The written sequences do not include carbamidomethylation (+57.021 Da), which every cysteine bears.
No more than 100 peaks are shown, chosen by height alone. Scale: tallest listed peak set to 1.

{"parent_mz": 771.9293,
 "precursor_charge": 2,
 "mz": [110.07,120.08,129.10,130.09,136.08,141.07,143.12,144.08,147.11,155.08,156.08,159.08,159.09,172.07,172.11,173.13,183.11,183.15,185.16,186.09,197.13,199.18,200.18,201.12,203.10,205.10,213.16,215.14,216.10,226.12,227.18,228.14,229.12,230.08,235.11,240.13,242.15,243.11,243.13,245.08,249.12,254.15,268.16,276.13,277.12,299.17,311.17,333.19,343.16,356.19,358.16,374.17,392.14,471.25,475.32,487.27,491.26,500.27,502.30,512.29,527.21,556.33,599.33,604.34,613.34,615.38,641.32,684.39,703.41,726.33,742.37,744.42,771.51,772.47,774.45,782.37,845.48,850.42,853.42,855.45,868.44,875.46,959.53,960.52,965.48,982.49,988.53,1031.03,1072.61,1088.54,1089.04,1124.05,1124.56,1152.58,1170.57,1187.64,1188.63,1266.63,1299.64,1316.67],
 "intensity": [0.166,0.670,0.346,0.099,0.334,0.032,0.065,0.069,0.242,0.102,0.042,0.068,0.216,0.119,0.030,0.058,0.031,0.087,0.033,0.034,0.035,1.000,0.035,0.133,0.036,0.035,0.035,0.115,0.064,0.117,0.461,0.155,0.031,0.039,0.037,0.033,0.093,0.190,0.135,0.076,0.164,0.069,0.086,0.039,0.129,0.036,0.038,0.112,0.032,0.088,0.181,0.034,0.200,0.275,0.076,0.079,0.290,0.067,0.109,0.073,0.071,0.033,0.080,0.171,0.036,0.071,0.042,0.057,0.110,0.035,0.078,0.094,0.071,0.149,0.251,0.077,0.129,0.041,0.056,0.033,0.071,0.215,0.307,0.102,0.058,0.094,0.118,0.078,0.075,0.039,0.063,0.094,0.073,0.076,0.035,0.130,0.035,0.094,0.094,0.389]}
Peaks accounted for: 147.11 = y1; 333.19 = y2; 491.26 = y4; 604.34 = y5; 703.41 = y6; 774.45 = y7; 845.48 = y8; 959.53 = y9; 1072.61 = y10; 1187.64 = y11; 1316.67 = y12; 227.18 = b2; 471.25 = b4; 129.10 = y1-H2O; 130.09 = y1-NH3; 199.18 = a2; 242.15 = internal AAV; 299.17 = internal INA; 343.16 = internal DIN; 356.19 = internal NAAV; 358.16 = internal IED; 159.09 = imm. W; 200.18 = a2 iso1
Putative peptide: LIEDINAAVISAWK (prob. 99%)
Modified residues: none
Molecular formula: C71H115N17O21
Monoisotopic mass: 1541.8453 Da
Precursor error: -0.8 ppm
Matched intensity: 43%
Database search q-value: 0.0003
Protein: Alanine--tRNA ligase (NEMVEDRAFT_v1g189992, A7SHU9)
Position in protein: 794-807
Organism: Nematostella vectensis

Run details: The analysed material came from Nematostella vectensis. Proteins were cut into peptides with trypsin. Instrument used: Q Exactive. Fragment m/z values are singly charged equivalents where a charge could be assigned, and as recorded otherwise.